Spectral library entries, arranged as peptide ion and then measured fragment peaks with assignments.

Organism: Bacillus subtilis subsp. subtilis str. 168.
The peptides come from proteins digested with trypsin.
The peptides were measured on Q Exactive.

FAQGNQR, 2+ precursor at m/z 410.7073
101.072	82 [imm(Q)]
103.055	19
104.017	112
120.081	999 [imm(F)]
129.103	81
130.033	19
130.087	22
136.076	221
147.059	31
147.113	22
158.093	14 [y1-NH3+]
175.090	14
175.119	75 [y1+]
183.076	14
186.124	49
191.118	332 [a2+]
200.103	28 [internal-AQ]
211.238	32
219.113	80 [b2+]
233.092	17
246.127	121
274.122	30
276.117	28
283.105	20
286.151	29 [y2-NH3+]
303.178	18 [y2+]
332.230	16
416.298	19
433.277	46
474.243	274 [y4+]
545.343	28
546.362	68
584.291	113
585.276	114 [y5-NH3+]
602.301	296 [y5+]
656.310	16 [y6-NH3+]
659.383	37
670.350	18
673.339	192 [y6+]
699.443	42
Estimated probability: 99%

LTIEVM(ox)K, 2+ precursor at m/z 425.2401
101.072	75
110.072	410
120.081	150
129.103	284 [y1-H2O+]
130.087	73 [y1-NH3+]
131.118	399
141.102	76
142.123	62
147.113	65 [y1+]
165.101	97
166.062	233
169.098	61
183.114	108
187.108	122
187.145	311 [a2+]
197.092	64
197.128	80 [b2-H2O+]
199.181	140
200.140	337
204.135	97
207.125	146
211.662	166
215.139	147 [b2+]
223.155	84
235.119	999
239.115	71
251.152	145
294.150	81 [y2+]
348.202	192
378.214	61
419.278	81
447.270	179
468.275	145
522.262	71 [y4+]
558.305	63
622.314	178
635.348	104 [y5+]
717.395	80
736.389	123 [y6+]
793.388	60
Estimated probability: 95%

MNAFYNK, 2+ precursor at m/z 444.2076
101.072	135
102.055	133
104.053	833 [imm(M)]
110.072	378
120.081	271 [imm(F)]
129.066	109
129.103	956 [y1-H2O+]
136.076	486 [imm(Y)]
149.045	109
157.134	193
158.092	109
159.092	738
167.055	249
170.060	126
172.116	181
175.119	236
185.129	329
187.087	113
196.145	340
197.129	457
200.140	152
201.070	159
210.455	181
217.137	495
224.140	243
226.118	126
246.091	135 [b2+]
260.197	669
261.155	307 [y2+]
317.133	109 [b3+]
359.029	999
400.231	169
424.221	245 [y3+]
571.287	124 [y4+]
595.294	129
629.281	118
642.325	112 [y5+]
645.367	450
756.363	161 [y6+]
870.448	439
Estimated probability: 98%

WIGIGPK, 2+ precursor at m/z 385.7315
110.600	28
121.334	27
126.486	24
127.087	78 [internal-GP-CO]
128.220	28
129.102	179 [y1-H2O+]
130.065	102
130.087	74 [y1-NH3+]
132.081	248
141.102	53
143.118	72
144.080	29
147.113	96 [y1+]
155.082	82 [internal-GP]
159.092	573 [imm(W)]
160.078	70
170.060	999
187.086	144
187.108	86
192.070	67
200.143	130
201.124	31
211.782	134
225.044	32
226.155	106 [y2-H2O+]
227.155	82
239.095	33
244.166	261 [y2+]
255.150	258
272.176	413 [a2+]
274.990	29
301.188	449 [y3+]
312.169	34
340.166	50
377.220	82 [parent-NH3++]
414.269	82 [y4+]
471.294	617 [y5+]
481.272	33
584.378	530 [y6+]
641.812	37
Estimated probability: 99%

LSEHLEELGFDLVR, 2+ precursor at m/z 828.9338
102.055	331 [imm(E)]
104.053	119
110.072	599 [imm(H)]
129.102	149
130.086	140
136.076	148
147.113	194
175.119	308 [y1+]
197.129	129
201.087	116
215.139	130 [internal-LE-CO]
243.134	271 [internal-LE]
251.150	211 [internal-HL]
257.161	229 [y2-NH3+]
260.196	145
267.108	179 [internal-EH]
285.155	140
387.271	186 [y3+]
431.718	127
439.229	247 [a4+]
467.226	380 [b4+]
502.308	111 [y4+]
552.313	198 [a5+]
580.305	250 [b5+]
664.356	301 [y11++]
706.393	448 [y6+]
709.349	150 [b6+]
747.374	160
804.410	125
805.421	135
819.469	189 [y7+]
861.416	190
862.421	422
948.510	433 [y8+]
1004.491	228
1077.557	999 [y9+]
1103.551	119
1104.535	343
1190.630	617 [y10+]
1217.621	127
Estimated probability: 99%